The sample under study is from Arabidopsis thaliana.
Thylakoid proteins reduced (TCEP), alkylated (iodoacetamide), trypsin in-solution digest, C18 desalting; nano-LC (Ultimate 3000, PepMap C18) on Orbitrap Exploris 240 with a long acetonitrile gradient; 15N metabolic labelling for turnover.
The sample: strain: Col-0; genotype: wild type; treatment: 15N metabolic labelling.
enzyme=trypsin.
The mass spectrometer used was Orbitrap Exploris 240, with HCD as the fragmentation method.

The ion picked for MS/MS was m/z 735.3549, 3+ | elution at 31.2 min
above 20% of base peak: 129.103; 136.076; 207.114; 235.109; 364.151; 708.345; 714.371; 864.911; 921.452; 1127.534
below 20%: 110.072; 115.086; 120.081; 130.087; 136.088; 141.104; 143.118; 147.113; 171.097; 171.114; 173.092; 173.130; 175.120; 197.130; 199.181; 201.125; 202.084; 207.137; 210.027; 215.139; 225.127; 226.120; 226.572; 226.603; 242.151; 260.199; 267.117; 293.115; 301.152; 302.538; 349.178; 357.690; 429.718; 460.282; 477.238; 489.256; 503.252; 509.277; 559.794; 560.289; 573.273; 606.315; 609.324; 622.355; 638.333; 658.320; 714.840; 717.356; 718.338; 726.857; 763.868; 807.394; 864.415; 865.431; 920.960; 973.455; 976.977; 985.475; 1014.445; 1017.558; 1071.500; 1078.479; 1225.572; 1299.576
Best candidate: AYELNSVKGDGPGSDPQQWR
Probability correct: 50%
Competing matches: AYEINSVKGDGPGSDPQQWR, 50%
Observed mass: 2203.043 Da
Annotation (best match): 175.12: y1 | 489.26: y3 | 714.37: y5 | 357.69: y5++ | 973.46: y8 | 1127.53: y10 | 1299.58: y12 | 763.87: y14++ | 807.39: y15++ | 864.42: y16++ | 920.96: y17++ | 985.48: y18++ | 235.11: b2 | 364.15: b3 | 477.24: b4 | 349.18: y5-NH3++ | 976.98: y18-NH3++ | 573.27: b5-H2O | 207.11: a2 | 202.08: int NS | 226.12: int PQ | 293.12: int YE | 301.15: int NSV | 136.08: imm(Y) | 864.91: y16++ 13C